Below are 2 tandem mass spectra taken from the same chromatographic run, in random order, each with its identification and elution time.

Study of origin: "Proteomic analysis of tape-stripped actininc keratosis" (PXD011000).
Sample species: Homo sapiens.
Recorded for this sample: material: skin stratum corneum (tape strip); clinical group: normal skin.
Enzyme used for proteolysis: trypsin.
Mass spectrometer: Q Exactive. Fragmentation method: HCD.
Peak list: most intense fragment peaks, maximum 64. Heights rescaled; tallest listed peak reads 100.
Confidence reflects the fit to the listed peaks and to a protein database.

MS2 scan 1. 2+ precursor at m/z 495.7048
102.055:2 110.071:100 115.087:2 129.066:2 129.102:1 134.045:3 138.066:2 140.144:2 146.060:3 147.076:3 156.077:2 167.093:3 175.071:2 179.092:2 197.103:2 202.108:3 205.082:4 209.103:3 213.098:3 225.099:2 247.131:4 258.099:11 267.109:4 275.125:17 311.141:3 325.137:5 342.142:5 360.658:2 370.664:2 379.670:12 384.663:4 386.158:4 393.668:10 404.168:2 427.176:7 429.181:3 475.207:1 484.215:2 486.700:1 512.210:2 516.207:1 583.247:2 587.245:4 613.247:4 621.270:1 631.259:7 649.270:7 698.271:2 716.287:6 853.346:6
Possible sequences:
1. HHEASSHAD: high, 99%
Interpreted peaks: 102.055 imm E, 110.071 imm H, 134.045 y1, 147.076 internal-SS-CO, 175.071 internal-SS, 197.103 internal-SH-CO, 205.082 y2, 209.103 internal-HA, 225.099 internal-SH, 247.131 a2, 267.109 internal-HE, 275.125 b2, 325.137 b6++, 342.142 y3, 384.663 b7-H2O++, 386.158 b3-H2O, 393.668 b7++, 404.168 b3, 427.176 y8++, 475.207 b4, 486.700 p-H2O++, 516.207 y5, 587.245 y6, 621.270 a6, 631.259 b6-H2O, 649.270 b6, 698.271 y7-H2O, 716.287 y7, 853.346 y8
Eluted at 33.9 min

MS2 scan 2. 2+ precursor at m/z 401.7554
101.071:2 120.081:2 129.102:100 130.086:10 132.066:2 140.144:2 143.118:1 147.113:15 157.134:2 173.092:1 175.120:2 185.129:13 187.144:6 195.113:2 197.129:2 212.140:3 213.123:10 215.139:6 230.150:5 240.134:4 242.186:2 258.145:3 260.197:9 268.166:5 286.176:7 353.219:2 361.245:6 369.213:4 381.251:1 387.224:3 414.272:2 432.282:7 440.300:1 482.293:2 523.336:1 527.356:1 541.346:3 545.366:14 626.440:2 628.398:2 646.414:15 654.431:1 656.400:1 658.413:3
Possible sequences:
1. [Carbamidomethyl]-VTLATLK: fairly high, 85%
Interpreted peaks: 129.102 a1, 130.086 y1-NH3, 147.113 y1, 157.134 internal-LA-CO, 173.092 internal-AT, 185.129 internal-LA, 187.144 internal-TL-CO, 197.129 internal-TL-H2O, 215.139 internal-TL, 230.150 a2, 240.134 b2-H2O, 242.186 y2-H2O, 258.145 b2, 260.197 y2, 268.166 internal-TLA-H2O, 286.176 internal-TLA, 353.219 b3-H2O, 361.245 y3, 387.224 internal-TLAT, 414.272 y4-H2O, 432.282 y4, 527.356 y5-H2O, 545.366 y5, 628.398 y6-H2O, 646.414 y6, 656.400 b6
Eluted at 79.9 min